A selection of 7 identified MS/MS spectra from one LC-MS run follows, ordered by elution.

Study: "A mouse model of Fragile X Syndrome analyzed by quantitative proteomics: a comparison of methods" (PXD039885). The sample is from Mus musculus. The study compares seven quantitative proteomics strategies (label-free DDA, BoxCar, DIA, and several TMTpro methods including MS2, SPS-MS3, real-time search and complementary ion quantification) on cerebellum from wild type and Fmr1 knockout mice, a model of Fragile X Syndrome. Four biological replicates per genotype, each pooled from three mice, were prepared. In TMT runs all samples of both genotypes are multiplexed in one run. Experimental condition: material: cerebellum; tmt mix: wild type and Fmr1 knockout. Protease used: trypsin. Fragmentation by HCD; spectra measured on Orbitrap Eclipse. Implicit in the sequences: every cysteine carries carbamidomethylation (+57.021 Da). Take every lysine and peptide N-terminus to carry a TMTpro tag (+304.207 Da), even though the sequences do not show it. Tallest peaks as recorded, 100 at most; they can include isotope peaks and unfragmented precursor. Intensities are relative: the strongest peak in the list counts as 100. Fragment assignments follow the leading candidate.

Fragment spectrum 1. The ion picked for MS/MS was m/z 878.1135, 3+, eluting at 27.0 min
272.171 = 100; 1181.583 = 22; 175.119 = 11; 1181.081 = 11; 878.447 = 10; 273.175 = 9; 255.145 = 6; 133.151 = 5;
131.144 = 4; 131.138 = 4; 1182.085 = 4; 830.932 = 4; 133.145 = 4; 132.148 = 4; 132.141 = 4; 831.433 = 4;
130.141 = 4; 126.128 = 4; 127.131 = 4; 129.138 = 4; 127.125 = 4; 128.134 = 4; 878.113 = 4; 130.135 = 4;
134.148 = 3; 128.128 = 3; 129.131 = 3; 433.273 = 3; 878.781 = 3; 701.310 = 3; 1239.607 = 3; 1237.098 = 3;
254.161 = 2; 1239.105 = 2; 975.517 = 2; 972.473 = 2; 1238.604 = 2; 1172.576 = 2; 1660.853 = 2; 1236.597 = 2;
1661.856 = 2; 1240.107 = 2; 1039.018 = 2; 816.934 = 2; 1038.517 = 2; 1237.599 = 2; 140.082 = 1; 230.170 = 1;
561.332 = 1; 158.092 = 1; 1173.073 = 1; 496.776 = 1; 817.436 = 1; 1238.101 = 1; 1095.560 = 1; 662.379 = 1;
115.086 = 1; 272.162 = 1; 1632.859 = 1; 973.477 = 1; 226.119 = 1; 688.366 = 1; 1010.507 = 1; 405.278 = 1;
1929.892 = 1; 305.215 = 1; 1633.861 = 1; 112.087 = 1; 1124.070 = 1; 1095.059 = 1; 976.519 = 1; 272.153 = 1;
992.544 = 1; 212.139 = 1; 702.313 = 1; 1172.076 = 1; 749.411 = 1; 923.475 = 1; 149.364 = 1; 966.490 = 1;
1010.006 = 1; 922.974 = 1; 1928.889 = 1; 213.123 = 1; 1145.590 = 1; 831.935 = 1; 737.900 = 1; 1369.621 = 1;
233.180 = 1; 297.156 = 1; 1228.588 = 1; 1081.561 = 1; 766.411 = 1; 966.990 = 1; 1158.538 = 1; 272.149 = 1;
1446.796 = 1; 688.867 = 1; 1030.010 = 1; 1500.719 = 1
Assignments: 112.087 -> immonium R-NH3, 126.128 -> reporter ion, 127.125 -> reporter ion, 127.131 -> reporter ion, 128.128 -> reporter ion, 128.134 -> reporter ion, 129.131 -> reporter ion, 129.138 -> reporter ion, 130.135 -> reporter ion, 130.141 -> reporter ion, 131.138 -> reporter ion, 131.144 -> reporter ion, 132.141 -> reporter ion, 132.148 -> reporter ion, 133.145 -> reporter ion, 133.151 -> reporter ion, 134.148 -> reporter ion, 158.092 -> y1-NH3, 175.119 -> y1, 226.119 -> int PQ, 254.161 -> y2-H2O, 255.145 -> y2-NH3, 272.171 -> y2, 273.175 -> y2+i, 297.156 -> int PQA, 305.215 -> whole tag, 405.278 -> a1, 433.273 -> b1, 496.776 -> b6²⁺, 561.332 -> b2, 662.379 -> b3, 688.366 -> b10²⁺, 688.867 -> b10²⁺+i, 737.900 -> b11²⁺, 749.411 -> b4, 766.411 -> b12²⁺, 830.932 -> b13²⁺, 831.433 -> b13²⁺+i, 831.935 -> b13²⁺+2i, 878.113 -> precursor³⁺, 878.447 -> precursor³⁺+i, 878.781 -> precursor³⁺+2i, 922.974 -> b15²⁺, 923.475 -> b15²⁺+i, 966.490 -> b16²⁺, 966.990 -> b16²⁺+i, 972.473 -> y10, 973.477 -> y10+i, 975.517 -> b6-NH3, 976.519 -> b6-NH3+i, 992.544 -> b6, 1010.006 -> b17²⁺, 1010.507 -> b17²⁺+i, 1030.010 -> b18-NH3²⁺, 1038.517 -> b18²⁺, 1039.018 -> b18²⁺+i, 1095.059 -> b19²⁺, 1095.560 -> b19²⁺+i, 1158.538 -> y12, 1172.076 -> b21-H2O²⁺, 1172.576 -> b21-NH3²⁺, 1173.073 -> b21-NH3²⁺+i, 1181.081 -> b21²⁺, 1181.583 -> b21²⁺+i, 1182.085 -> b21²⁺+2i, 1632.859 -> a13, 1633.861 -> a13+i, 1660.853 -> b13, 1661.856 -> b13+i
Peptide matches:
  QQTSSRPQASVGEPSSSGLGDPR: 90%
PTMs: only the fixed ones
Elemental formula: C101[13C]7H179N33[15N]2O41
Matched intensity: 89%
From protein: Zinc finger CCCH domain-containing protein 4 (Zc3h4, Q6ZPZ3)

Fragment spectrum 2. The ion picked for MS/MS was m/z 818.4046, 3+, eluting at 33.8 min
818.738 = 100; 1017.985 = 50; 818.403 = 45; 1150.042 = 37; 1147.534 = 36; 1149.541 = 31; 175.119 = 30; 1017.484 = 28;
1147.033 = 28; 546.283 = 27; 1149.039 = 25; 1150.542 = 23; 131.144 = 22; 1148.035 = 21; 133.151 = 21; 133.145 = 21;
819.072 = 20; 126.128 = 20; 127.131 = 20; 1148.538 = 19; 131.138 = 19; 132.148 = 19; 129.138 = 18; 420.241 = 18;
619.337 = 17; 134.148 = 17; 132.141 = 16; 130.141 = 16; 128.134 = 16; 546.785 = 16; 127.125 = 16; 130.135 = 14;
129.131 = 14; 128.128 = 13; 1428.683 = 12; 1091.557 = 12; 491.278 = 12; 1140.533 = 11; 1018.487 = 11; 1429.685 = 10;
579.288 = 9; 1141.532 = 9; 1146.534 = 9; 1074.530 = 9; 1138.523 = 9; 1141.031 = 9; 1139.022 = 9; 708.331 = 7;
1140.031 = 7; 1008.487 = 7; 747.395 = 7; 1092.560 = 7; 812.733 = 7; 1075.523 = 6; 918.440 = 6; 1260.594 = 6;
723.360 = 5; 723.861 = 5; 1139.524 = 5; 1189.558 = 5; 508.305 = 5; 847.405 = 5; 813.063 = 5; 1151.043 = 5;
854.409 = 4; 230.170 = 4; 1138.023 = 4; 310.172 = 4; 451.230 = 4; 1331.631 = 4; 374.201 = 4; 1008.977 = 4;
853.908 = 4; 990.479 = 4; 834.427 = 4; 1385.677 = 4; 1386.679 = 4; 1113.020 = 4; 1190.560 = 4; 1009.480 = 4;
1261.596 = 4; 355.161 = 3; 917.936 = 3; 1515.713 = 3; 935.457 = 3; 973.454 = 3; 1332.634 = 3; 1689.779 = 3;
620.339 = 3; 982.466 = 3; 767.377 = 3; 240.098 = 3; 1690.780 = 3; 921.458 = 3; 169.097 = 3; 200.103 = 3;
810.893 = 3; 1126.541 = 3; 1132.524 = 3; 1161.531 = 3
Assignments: 126.128 -> reporter ion, 127.125 -> reporter ion, 127.131 -> reporter ion, 128.128 -> reporter ion, 128.134 -> reporter ion, 129.131 -> reporter ion, 129.138 -> reporter ion, 130.135 -> reporter ion, 130.141 -> reporter ion, 131.138 -> reporter ion, 131.144 -> reporter ion, 132.141 -> reporter ion, 132.148 -> reporter ion, 133.145 -> reporter ion, 133.151 -> reporter ion, 134.148 -> reporter ion, 169.097 -> int PA, 175.119 -> y1, 200.103 -> int AQ, 355.161 -> int PAAD, 420.241 -> b1, 451.230 -> y3, 491.278 -> b2, 546.283 -> y8²⁺, 546.785 -> y8²⁺+i, 579.288 -> y4, 619.337 -> b3, 620.339 -> b3+i, 708.331 -> y5, 723.360 -> y12²⁺, 723.861 -> y12²⁺+i, 747.395 -> b4, 812.733 -> precursor-NH3³⁺, 813.063 -> precursor-NH3³⁺+i, 818.403 -> precursor³⁺, 818.738 -> precursor³⁺+i, 819.072 -> precursor³⁺+2i, 834.427 -> b5, 847.405 -> y6-NH3, 853.908 -> y15²⁺, 854.409 -> y15²⁺+i, 917.936 -> y16²⁺, 918.440 -> y16²⁺+i, 921.458 -> b6, 973.454 -> y17-NH3²⁺, 990.479 -> b7-H2O, 1008.487 -> b7, 1017.484 -> y18²⁺, 1017.985 -> y18²⁺+i, 1018.487 -> y18²⁺+2i, 1074.530 -> y8-NH3, 1091.557 -> y8, 1092.560 -> y8+i, 1189.558 -> y9-NH3, 1190.560 -> y9-NH3+i, 1260.594 -> y10-NH3, 1261.596 -> y10-NH3+i, 1331.631 -> y11-NH3, 1332.634 -> y11-NH3+i, 1428.683 -> y12-NH3, 1429.685 -> y12-NH3+i, 1515.713 -> y13-NH3, 1689.779 -> y15-NH3, 1690.780 -> y15-NH3+i
Peptide matches:
  DAQQSSSPAADNLREQFER: 99%
PTMs: only the fixed ones
Elemental formula: C95[13C]7H162N30[15N]2O38
Matched intensity: 70%
From protein: Ubiquitin conjugation factor E4 A (Ube4a, E9Q735)

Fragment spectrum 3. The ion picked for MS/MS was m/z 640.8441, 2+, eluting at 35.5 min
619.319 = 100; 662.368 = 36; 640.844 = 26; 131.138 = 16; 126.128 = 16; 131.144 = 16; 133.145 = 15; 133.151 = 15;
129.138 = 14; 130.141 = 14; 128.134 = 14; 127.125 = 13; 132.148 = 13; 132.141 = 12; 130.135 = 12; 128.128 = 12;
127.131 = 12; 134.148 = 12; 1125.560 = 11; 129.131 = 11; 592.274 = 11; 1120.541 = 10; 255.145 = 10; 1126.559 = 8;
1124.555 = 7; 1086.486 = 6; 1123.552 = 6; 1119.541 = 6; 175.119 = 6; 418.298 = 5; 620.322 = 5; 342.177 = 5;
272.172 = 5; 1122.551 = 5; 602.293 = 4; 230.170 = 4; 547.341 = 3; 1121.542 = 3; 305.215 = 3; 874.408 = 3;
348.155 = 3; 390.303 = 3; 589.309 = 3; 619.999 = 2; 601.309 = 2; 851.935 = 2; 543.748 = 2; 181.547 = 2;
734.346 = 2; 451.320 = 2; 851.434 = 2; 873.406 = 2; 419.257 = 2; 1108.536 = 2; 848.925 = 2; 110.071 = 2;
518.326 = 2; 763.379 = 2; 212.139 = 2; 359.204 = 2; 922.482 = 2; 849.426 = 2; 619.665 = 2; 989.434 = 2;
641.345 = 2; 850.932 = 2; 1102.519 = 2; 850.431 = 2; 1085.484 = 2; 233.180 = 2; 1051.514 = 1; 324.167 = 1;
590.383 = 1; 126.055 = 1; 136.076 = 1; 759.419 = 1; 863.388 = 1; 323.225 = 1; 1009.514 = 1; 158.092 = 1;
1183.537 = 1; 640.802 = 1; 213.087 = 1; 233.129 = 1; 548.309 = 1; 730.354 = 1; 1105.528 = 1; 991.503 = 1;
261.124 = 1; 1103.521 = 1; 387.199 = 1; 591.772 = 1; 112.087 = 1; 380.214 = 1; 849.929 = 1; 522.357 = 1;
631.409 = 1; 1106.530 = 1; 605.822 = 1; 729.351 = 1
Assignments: 112.087 -> immonium R-NH3, 126.128 -> reporter ion, 127.125 -> reporter ion, 127.131 -> reporter ion, 128.128 -> reporter ion, 128.134 -> reporter ion, 129.131 -> reporter ion, 129.138 -> reporter ion, 130.135 -> reporter ion, 130.141 -> reporter ion, 131.138 -> reporter ion, 131.144 -> reporter ion, 132.141 -> reporter ion, 132.148 -> reporter ion, 133.145 -> reporter ion, 133.151 -> reporter ion, 134.148 -> reporter ion, 136.076 -> immonium Y, 158.092 -> y1-NH3, 175.119 -> y1, 213.087 -> int DP, 233.129 -> int PY-CO, 255.145 -> y2-NH3, 261.124 -> int PY, 272.172 -> y2, 305.215 -> whole tag, 342.177 -> y3-NH3, 348.155 -> int PYS, 359.204 -> y3, 390.303 -> a1, 418.298 -> b1, 547.341 -> b2, 601.309 -> y5-H2O, 602.293 -> y5-NH3, 619.319 -> y5, 620.322 -> y5+i, 640.844 -> precursor²⁺, 641.345 -> precursor²⁺+i, 662.368 -> b3, 734.346 -> y6, 759.419 -> b4, 863.388 -> y7, 922.482 -> b5, 991.503 -> b6-H2O, 1009.514 -> b6
Peptide matches:
  IEDPYSPR: 99%
PTMs: only the fixed ones
Elemental formula: C51[13C]7H90N12[15N]2O18
Matched intensity: 76%
From protein: Laminin subunit beta-1 (Lamb1, P02469)

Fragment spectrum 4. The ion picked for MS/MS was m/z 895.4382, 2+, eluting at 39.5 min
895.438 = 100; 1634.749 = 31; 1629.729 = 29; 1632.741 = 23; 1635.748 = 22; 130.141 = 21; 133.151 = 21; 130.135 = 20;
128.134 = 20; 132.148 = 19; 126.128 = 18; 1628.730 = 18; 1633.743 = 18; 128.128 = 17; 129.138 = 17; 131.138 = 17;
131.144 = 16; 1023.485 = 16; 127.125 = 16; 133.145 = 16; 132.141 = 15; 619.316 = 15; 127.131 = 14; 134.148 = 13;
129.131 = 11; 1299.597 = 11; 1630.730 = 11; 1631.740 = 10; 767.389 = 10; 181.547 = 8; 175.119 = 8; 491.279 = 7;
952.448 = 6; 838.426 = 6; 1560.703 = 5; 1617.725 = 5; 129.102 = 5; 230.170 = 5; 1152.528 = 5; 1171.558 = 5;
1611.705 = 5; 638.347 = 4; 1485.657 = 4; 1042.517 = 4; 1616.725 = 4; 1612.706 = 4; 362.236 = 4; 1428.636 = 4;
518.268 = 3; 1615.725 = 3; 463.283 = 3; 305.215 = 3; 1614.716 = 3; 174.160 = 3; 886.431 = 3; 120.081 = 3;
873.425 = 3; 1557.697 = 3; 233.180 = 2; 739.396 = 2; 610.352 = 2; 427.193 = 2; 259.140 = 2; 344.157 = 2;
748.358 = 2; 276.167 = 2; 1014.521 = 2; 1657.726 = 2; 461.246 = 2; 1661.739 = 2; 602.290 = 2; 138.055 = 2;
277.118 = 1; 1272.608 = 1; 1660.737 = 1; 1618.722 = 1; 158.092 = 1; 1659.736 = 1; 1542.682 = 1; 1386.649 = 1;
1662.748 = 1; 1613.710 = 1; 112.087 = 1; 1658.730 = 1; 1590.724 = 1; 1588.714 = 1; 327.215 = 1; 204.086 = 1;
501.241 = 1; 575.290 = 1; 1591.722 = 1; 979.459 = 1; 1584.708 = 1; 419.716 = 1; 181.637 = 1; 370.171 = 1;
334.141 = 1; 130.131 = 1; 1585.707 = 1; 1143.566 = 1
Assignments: 112.087 -> immonium R-NH3, 120.081 -> immonium F, 126.128 -> reporter ion, 127.125 -> reporter ion, 127.131 -> reporter ion, 128.128 -> reporter ion, 128.134 -> reporter ion, 129.131 -> reporter ion, 129.138 -> reporter ion, 130.131 -> reporter ion, 130.135 -> reporter ion, 130.141 -> reporter ion, 131.138 -> reporter ion, 131.144 -> reporter ion, 132.141 -> reporter ion, 132.148 -> reporter ion, 133.145 -> reporter ion, 133.151 -> reporter ion, 134.148 -> reporter ion, 158.092 -> y1-NH3, 175.119 -> y1, 259.140 -> y2-NH3, 276.167 -> y2, 277.118 -> int EF, 305.215 -> whole tag, 334.141 -> int GFE, 344.157 -> int TGGQ, 362.236 -> b1, 461.246 -> y4, 463.283 -> a2, 491.279 -> b2, 501.241 -> y5-NH3, 518.268 -> y5, 602.290 -> y6-NH3, 610.352 -> a3, 619.316 -> y6, 638.347 -> b3, 739.396 -> a4, 748.358 -> y7, 767.389 -> b4, 838.426 -> b5, 886.431 -> precursor-H2O²⁺, 895.438 -> precursor²⁺, 952.448 -> y9, 1014.521 -> a7, 1023.485 -> y10, 1042.517 -> b7, 1143.566 -> a8, 1152.528 -> y11, 1171.558 -> b8, 1272.608 -> b9, 1299.597 -> y12, 1386.649 -> b11, 1428.636 -> y13
Peptide matches:
  GEFEAGFETGGQTR: 99%
PTMs: only the fixed ones
Elemental formula: C71[13C]7H117N19[15N]2O27
Matched intensity: 67%
From protein: HBS1-like protein (Hbs1l, Q69ZS7)

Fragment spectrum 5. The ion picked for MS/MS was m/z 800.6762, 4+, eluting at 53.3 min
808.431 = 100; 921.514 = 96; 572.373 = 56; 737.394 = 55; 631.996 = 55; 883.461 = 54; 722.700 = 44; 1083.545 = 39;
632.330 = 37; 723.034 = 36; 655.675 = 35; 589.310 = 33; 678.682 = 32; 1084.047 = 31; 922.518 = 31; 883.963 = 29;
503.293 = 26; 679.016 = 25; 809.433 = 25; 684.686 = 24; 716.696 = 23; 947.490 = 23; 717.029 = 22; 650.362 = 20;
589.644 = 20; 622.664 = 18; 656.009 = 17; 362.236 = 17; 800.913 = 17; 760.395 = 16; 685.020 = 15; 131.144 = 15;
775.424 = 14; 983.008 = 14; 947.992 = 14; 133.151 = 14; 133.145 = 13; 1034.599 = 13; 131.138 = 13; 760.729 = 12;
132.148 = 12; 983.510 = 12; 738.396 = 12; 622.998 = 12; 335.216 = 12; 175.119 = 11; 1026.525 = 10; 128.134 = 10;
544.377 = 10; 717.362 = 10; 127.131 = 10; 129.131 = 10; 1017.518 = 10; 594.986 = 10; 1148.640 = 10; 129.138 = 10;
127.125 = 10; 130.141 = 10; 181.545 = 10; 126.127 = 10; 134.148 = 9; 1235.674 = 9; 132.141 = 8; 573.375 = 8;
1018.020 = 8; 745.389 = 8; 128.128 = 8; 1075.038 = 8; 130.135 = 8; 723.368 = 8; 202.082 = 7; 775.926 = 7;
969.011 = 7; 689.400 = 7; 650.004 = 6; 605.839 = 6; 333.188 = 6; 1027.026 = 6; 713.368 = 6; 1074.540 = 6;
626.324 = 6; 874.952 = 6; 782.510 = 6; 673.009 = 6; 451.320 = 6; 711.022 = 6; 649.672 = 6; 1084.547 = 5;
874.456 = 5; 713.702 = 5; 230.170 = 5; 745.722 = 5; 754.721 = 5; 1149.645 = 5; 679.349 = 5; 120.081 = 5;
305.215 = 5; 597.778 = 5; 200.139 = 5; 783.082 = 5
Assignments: 120.081 -> immonium F, 126.127 -> reporter ion, 127.125 -> reporter ion, 127.131 -> reporter ion, 128.128 -> reporter ion, 128.134 -> reporter ion, 129.131 -> reporter ion, 129.138 -> reporter ion, 130.135 -> reporter ion, 130.141 -> reporter ion, 131.138 -> reporter ion, 131.144 -> reporter ion, 132.141 -> reporter ion, 132.148 -> reporter ion, 133.145 -> reporter ion, 133.151 -> reporter ion, 134.148 -> reporter ion, 175.119 -> y1, 202.082 -> int SN, 305.215 -> whole tag, 333.188 -> y3, 362.236 -> b1, 503.293 -> y5, 544.377 -> a3, 572.373 -> b3, 573.375 -> b3+i, 589.310 -> b14³⁺, 589.644 -> b14³⁺+i, 631.996 -> b15³⁺, 632.330 -> b15³⁺+i, 650.362 -> y6, 655.675 -> b16³⁺, 656.009 -> b16³⁺+i, 684.686 -> b17³⁺, 685.020 -> b17³⁺+i, 689.400 -> b10²⁺, 722.700 -> b18³⁺, 723.034 -> b18³⁺+i, 723.368 -> b18³⁺+2i, 737.394 -> y7, 738.396 -> y7+i, 760.395 -> b19³⁺, 760.729 -> b19³⁺+i, 775.424 -> b12²⁺, 775.926 -> b12²⁺+i, 782.510 -> b5, 808.431 -> y8, 809.433 -> y8+i, 874.456 -> b14-H2O²⁺, 874.952 -> b14-H2O²⁺+i, 883.461 -> b14²⁺, 883.963 -> b14²⁺+i, 921.514 -> y9, 922.518 -> y9+i, 947.490 -> b15²⁺, 947.992 -> b15²⁺+i, 983.008 -> b16²⁺, 983.510 -> b16²⁺+i, 1017.518 -> b17-H2O²⁺, 1018.020 -> b17-H2O²⁺+i, 1026.525 -> b17²⁺, 1027.026 -> b17²⁺+i, 1034.599 -> y10, 1074.540 -> b18-H2O²⁺, 1075.038 -> b18-H2O²⁺+i, 1083.545 -> b18²⁺, 1084.047 -> b18²⁺+i, 1084.547 -> b18²⁺+2i, 1148.640 -> y11, 1149.645 -> y11+i, 1235.674 -> y12
Peptide matches:
  GPLPLSSQHRGDTDQASNILASFGLSAR: 99%
PTMs: only the fixed ones
Elemental formula: C131[13C]7H224N40[15N]2O45
Matched intensity: 82%

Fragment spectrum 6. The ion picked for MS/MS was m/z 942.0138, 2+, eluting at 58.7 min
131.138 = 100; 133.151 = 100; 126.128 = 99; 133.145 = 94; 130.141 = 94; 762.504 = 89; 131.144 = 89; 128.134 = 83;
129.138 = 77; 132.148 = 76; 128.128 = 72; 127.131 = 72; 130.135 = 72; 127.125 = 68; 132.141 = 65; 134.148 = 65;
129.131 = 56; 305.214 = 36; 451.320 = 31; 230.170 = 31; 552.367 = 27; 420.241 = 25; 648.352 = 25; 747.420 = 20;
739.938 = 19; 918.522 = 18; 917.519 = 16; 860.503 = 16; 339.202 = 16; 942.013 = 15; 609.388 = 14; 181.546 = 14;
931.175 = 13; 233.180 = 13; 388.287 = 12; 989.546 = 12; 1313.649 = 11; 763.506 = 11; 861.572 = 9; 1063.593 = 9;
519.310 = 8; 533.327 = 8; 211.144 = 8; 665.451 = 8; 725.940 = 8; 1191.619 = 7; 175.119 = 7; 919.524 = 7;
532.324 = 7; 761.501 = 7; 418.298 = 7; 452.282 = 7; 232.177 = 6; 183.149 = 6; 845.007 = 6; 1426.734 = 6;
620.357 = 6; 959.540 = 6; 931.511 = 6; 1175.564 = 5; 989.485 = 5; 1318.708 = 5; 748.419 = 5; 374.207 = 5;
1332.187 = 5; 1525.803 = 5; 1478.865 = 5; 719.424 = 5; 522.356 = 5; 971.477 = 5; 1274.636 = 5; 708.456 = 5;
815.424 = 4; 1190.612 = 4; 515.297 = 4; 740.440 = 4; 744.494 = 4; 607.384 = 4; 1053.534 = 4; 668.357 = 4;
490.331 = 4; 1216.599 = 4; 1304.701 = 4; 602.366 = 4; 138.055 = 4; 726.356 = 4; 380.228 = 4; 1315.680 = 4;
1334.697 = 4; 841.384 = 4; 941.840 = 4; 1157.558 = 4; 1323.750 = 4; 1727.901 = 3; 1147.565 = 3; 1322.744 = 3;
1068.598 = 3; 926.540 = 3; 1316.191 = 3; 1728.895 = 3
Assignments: 126.128 -> reporter ion, 127.125 -> reporter ion, 127.131 -> reporter ion, 128.128 -> reporter ion, 128.134 -> reporter ion, 129.131 -> reporter ion, 129.138 -> reporter ion, 130.135 -> reporter ion, 130.141 -> reporter ion, 131.138 -> reporter ion, 131.144 -> reporter ion, 132.141 -> reporter ion, 132.148 -> reporter ion, 133.145 -> reporter ion, 133.151 -> reporter ion, 134.148 -> reporter ion, 305.214 -> whole tag, 451.320 -> y1, 452.282 -> b1, 522.356 -> y2, 609.388 -> y3, 668.357 -> b3, 708.456 -> y4, 815.424 -> b4, 942.013 -> precursor²⁺, 971.477 -> b6-H2O, 989.485 -> b6, 1068.598 -> y7, 1147.565 -> a7, 1157.558 -> b7-H2O, 1175.564 -> b7, 1274.636 -> b8
Peptide matches:
  FSEFSSWVSAK: 90%
PTMs: only the fixed ones
Elemental formula: C76[13C]14H133N15[15N]4O24
Matched intensity: 69%
From protein: Nesprin-1 (Syne1, Q6ZWR6)

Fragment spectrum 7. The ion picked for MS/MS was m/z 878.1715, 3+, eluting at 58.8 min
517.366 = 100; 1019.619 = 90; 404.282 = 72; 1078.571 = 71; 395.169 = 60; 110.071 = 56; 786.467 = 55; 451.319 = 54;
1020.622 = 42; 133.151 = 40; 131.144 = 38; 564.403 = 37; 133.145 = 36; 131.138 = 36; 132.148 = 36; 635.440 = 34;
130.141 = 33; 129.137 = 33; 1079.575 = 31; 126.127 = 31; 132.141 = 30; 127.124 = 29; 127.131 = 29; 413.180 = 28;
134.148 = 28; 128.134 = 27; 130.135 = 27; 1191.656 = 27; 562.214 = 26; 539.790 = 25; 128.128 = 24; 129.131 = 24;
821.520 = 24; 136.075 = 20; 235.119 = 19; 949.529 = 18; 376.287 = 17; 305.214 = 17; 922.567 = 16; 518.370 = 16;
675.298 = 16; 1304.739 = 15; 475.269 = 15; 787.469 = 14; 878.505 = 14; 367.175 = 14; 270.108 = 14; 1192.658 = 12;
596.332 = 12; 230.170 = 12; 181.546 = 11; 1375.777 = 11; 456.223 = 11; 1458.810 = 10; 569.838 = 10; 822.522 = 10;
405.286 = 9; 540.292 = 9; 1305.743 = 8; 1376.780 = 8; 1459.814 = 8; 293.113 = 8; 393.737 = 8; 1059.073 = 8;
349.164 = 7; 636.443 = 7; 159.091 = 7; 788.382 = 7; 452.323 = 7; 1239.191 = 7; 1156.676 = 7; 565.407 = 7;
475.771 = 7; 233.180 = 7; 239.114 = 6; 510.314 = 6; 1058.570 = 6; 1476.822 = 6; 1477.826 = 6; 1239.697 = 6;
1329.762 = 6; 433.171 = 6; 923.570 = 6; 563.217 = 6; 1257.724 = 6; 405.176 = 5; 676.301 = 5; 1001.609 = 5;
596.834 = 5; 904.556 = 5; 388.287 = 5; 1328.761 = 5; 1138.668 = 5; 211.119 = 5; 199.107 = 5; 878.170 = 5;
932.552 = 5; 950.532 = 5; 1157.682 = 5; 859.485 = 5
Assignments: 110.071 -> immonium H, 126.127 -> reporter ion, 127.124 -> reporter ion, 127.131 -> reporter ion, 128.128 -> reporter ion, 128.134 -> reporter ion, 129.131 -> reporter ion, 129.137 -> reporter ion, 130.135 -> reporter ion, 130.141 -> reporter ion, 131.138 -> reporter ion, 131.144 -> reporter ion, 132.141 -> reporter ion, 132.148 -> reporter ion, 133.145 -> reporter ion, 133.151 -> reporter ion, 134.148 -> reporter ion, 136.075 -> immonium Y, 159.091 -> immonium W, 199.107 -> int PT, 211.119 -> int TH-CO, 235.119 -> int HP, 239.114 -> int TH, 270.108 -> int PGD, 293.113 -> int YE, 305.214 -> whole tag, 376.287 -> a1, 404.282 -> b1, 405.286 -> b1+i, 433.171 -> int PGDY, 451.319 -> y1, 452.323 -> y1+i, 456.223 -> int PTWA, 510.314 -> y6²⁺, 517.366 -> b2, 518.370 -> b2+i, 562.214 -> int PGDYE, 563.217 -> int PGDYE+i, 564.403 -> y2, 565.407 -> y2+i, 569.838 -> y7-H2O²⁺, 635.440 -> y3, 636.443 -> y3+i, 675.298 -> int PGDYEI, 676.301 -> int PGDYEI+i, 786.467 -> b5, 787.469 -> b5+i, 821.520 -> y4, 822.522 -> y4+i, 878.170 -> precursor³⁺, 878.505 -> precursor³⁺+i, 904.556 -> y5-H2O, 922.567 -> y5, 923.570 -> y5+i, 949.529 -> b6, 950.532 -> b6+i, 1001.609 -> y6-H2O, 1019.619 -> y6, 1020.622 -> y6+i, 1058.570 -> y16²⁺, 1059.073 -> y16²⁺+i, 1078.571 -> b7, 1079.575 -> b7+i, 1138.668 -> y7-H2O, 1156.676 -> y7, 1157.682 -> y7+i, 1191.656 -> b8, 1192.658 -> b8+i, 1257.724 -> y8, 1304.739 -> b9, 1305.743 -> b9+i, 1328.761 -> y9, 1329.762 -> y9+i, 1375.777 -> b10, 1376.780 -> b10+i, 1458.810 -> b11-H2O, 1459.814 -> b11-H2O+i, 1476.822 -> b11, 1477.826 -> b11+i
Peptide matches:
  VLPGDYEILATHPTWALK: 99%
PTMs: only the fixed ones
Elemental formula: C112[13C]14H196N24[15N]4O32
Matched intensity: 87%
From protein: BOS complex subunit NOMO1 (Nomo1, Q6GQT9)